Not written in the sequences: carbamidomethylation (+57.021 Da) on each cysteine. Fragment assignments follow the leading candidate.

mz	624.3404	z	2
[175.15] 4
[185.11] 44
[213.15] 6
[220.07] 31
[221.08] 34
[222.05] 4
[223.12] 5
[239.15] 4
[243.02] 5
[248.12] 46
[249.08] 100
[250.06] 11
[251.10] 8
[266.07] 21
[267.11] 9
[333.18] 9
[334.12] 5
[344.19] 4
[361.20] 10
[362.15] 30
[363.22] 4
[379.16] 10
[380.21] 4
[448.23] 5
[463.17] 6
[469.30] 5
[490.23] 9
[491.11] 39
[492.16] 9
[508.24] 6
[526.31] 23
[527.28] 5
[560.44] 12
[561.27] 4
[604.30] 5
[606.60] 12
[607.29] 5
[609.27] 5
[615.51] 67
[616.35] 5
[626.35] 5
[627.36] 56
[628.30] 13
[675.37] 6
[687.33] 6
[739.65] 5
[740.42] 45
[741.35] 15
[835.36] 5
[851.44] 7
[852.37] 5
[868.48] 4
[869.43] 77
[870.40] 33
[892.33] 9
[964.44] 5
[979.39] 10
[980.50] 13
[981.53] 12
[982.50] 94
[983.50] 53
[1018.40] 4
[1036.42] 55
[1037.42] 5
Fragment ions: 185.11 [y(1) +R[+10.0083]] | 469.30 [y(4) +GQV] | 526.31 [y(5) +G] | 627.36 [y(6) +T] | 740.42 [y(7) +I] | 869.43 [y(8) +E] | 982.50 [y(9) +L] | 560.44 [y(10)++ +H] | 266.07 [b(2) +QH] | 379.16 [b(3) +L] | 508.24 [b(4) +E] | 964.44 [b(9)] | 609.27 [y(6)-H2O] | 851.44 [y(8)-H2O] | 248.12 [b(2)-H2O] | 249.08 [b(2)-NH3] | 361.20 [b(3)-H2O] | 490.23 [b(4)-H2O] | 491.11 [b(4)-NH3] | 604.30 [b(5)-NH3] | 615.51 [precursor-H2O++] | 492.16 [b(4)-NH3 isotope] | 527.28 [y(5) isotope] | 628.30 [y(6) isotope] | 741.35 [y(7) isotope] | 870.40 [y(8) isotope] | 983.50 [y(9) isotope]
Candidate: QHLEITGGQVR[+10.0083]
Posterior probability: 99%
Mods: a heavy SILAC label on R11 | Theoretical neutral mass: 1246.6658 Da | Source protein: Glutamine--tRNA ligase (QARS1, P47897) | Position in protein: 255-265 | Organism: Homo sapiens | Measured neutral mass: 1246.666 Da | Residues whose order the peaks leave open: G8-Q9

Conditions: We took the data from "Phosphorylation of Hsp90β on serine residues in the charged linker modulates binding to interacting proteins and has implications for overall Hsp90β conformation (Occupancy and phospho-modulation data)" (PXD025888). Biological source: Homo sapiens. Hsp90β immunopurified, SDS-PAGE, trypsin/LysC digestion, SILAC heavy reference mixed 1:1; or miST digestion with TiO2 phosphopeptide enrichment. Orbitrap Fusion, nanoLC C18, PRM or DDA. Tandem mass spectra were obtained on Orbitrap Fusion. Fragment masses are of low resolution, good to about 0.5 m/z.